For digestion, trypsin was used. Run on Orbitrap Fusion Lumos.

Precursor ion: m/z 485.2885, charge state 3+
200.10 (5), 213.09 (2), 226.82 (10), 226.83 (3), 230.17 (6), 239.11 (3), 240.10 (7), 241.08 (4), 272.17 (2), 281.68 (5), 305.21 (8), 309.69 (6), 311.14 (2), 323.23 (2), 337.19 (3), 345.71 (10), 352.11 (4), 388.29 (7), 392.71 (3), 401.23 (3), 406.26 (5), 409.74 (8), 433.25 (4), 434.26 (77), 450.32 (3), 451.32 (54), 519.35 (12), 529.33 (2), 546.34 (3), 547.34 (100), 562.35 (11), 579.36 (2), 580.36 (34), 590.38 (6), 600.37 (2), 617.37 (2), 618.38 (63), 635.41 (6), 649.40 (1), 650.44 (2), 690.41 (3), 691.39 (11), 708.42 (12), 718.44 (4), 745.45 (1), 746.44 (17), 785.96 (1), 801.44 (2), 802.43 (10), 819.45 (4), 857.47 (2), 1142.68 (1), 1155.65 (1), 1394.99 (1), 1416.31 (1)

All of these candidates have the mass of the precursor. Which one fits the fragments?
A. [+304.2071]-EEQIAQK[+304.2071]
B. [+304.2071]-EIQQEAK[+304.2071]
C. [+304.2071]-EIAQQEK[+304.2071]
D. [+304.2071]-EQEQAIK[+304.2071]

(C)
A count of matched b and y ions gives 2 for A, 3 for B, 7 for C and 2 for D.

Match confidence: secure, 99%
Peak labels: 200.10 -> int(AQ); 281.68 -> y2-H2O++; 305.21 -> tag ion; 345.71 -> y3-H2O++; 406.26 -> a1; 409.74 -> y4-H2O++; 434.26 -> b1; 451.32 -> y1; 519.35 -> a2; 529.33 -> b2-H2O; 547.34 -> b2; 562.35 -> y2-H2O; 580.36 -> y2; 590.38 -> a3; 600.37 -> b3-H2O; 618.38 -> b3; 690.41 -> y3-H2O; 691.39 -> y3-NH3; 708.42 -> y3; 718.44 -> a4; 746.44 -> b4; 819.45 -> y4-NH3; 857.47 -> b5-NH3